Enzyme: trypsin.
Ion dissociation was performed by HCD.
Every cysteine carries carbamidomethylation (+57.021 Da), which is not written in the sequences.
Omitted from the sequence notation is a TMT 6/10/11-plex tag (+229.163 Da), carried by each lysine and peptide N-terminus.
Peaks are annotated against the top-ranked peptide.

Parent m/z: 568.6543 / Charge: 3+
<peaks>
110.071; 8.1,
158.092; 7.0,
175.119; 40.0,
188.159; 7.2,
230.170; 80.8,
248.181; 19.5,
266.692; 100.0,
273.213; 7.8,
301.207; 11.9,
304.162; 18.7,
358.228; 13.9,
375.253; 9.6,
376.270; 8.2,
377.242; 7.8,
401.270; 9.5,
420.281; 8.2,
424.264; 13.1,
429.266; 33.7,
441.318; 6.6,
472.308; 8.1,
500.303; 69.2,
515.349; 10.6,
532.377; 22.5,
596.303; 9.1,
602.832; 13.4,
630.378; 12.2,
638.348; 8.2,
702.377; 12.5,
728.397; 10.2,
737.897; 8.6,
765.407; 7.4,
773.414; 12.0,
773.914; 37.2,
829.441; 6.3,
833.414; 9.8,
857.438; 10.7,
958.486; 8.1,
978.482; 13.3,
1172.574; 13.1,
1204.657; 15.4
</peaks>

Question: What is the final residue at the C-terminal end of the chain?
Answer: R = arginine.

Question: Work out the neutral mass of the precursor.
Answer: Take the m/z, subtract 1.00728, multiply what remains by 3, and you get 1702.941 Da.

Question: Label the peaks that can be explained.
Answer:
- 175.119: y1
- 532.377: y2
- 266.692: y2^2+
- 424.264: y5^2+
- 1204.657: y8
- 602.832: y8^2+
- 638.348: y9^2+
- 702.377: y11^2+
- 301.207: b1
- 358.228: b2
- 429.266: b3
- 500.303: b4
- 728.397: b6
- 857.438: b7
- 958.486: b8
- 1172.574: b10
- 158.092: y1-17
- 515.349: y2-17
- 630.378: y3-17
- 273.213: a1
- 401.270: a3
- 472.308: a4
- 829.441: a7
- 230.170: whole tag

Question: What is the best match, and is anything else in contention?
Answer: AGAAPMETVDKR (0.99)

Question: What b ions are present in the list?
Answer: b1, b2, b3, b4, b6, b7, b8 and b10.